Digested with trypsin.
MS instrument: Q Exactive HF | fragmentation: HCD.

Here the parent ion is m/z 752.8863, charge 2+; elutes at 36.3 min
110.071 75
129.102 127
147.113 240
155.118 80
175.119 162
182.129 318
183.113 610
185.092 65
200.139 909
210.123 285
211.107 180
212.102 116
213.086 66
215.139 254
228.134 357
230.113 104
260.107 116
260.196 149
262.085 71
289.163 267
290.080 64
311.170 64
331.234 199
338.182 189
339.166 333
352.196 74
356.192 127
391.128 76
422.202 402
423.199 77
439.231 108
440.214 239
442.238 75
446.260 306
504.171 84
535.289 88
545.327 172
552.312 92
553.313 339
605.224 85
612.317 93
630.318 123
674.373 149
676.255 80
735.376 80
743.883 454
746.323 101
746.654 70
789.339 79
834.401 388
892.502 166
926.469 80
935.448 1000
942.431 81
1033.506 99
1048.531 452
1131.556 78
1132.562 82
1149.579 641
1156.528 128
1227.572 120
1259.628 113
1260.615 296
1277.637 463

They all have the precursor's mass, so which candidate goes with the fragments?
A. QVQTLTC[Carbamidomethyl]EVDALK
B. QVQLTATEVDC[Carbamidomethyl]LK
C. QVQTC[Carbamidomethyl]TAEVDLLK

A, namely QVQTLTC[Carbamidomethyl]EVDALK. Series b and y, matched ions: 13 for A, 7 for B and 7 for C.

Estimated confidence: 99%
What each peak is: y1 at 147.113 | y2 at 260.196 | y3 at 331.234 | y4 at 446.260 | y5 at 545.327 | y6 at 674.373 | y7 at 834.401 | y8 at 935.448 | y9 at 1048.531 | y10 at 1149.579 | y11 at 1277.637 | b2 at 228.134 | b3 at 356.192 | y1-H2O at 129.102 | y10-NH3 at 1132.562 | y11-H2O at 1259.628 | y11-NH3 at 1260.615 | y11-H2O 2+ at 630.318 | b2-H2O at 210.123 | b2-NH3 at 211.107 | b3-H2O at 338.182 | b3-NH3 at 339.166 | b4-H2O at 439.231 | b4-NH3 at 440.214 | b5-H2O at 552.312 | b8-H2O at 942.431 | b10-H2O at 1156.528 | b11-H2O at 1227.572 | a2 at 200.139 | precursor-H2O 2+ at 743.883 | QT-H2O internal at 212.102 | TL internal at 215.139 | QT internal at 230.113 | TC[Carbamidomethyl] internal at 262.085 | C[Carbamidomethyl]E internal at 290.080 | TC[Carbamidomethyl]E internal at 391.128